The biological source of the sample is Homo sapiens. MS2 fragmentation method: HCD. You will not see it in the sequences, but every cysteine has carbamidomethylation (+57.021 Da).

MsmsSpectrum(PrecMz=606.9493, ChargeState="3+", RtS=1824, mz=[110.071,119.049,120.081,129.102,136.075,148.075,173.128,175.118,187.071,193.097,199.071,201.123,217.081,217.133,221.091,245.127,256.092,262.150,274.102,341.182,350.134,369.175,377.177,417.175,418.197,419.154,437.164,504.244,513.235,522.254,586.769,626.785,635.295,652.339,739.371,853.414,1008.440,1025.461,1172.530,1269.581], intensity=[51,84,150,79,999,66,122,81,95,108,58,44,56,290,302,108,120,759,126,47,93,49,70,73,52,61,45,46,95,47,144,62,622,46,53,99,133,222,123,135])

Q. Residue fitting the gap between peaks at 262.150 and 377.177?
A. The observed gap, 115.027, agrees with the residue mass of aspartate (D), 115.027.

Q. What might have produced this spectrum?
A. YGESLPFGDNSFKDSR
Estimated confidence: very strong, 99%
Other candidates: none close

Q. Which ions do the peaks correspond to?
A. Imm-F (120.081), Imm-Y (136.075), internal-SL-28 (173.128), y1 (175.118), internal-GE (187.071), a2 (193.097), internal-ES-18 (199.071), internal-SL (201.123), internal-ES (217.081), b2 (221.091), y2-17 (245.127), internal-GES-18 (256.092), y2 (262.150), internal-GES (274.102), b3 (350.134), y3 (377.177), internal-PFGD (417.175), b4-18 (419.154), b4 (437.164), y9^2+ (513.235), y10^2+ (586.769), y11-17^2+ (626.785), y11^2+ (635.295), y5 (652.339), y6 (739.371), y7 (853.414), y9-17 (1008.440), y9 (1025.461), y10 (1172.530), y11 (1269.581)

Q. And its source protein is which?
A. Lysosomal Pro-X carboxypeptidase (PRCP, P42785), residues 125 to 140.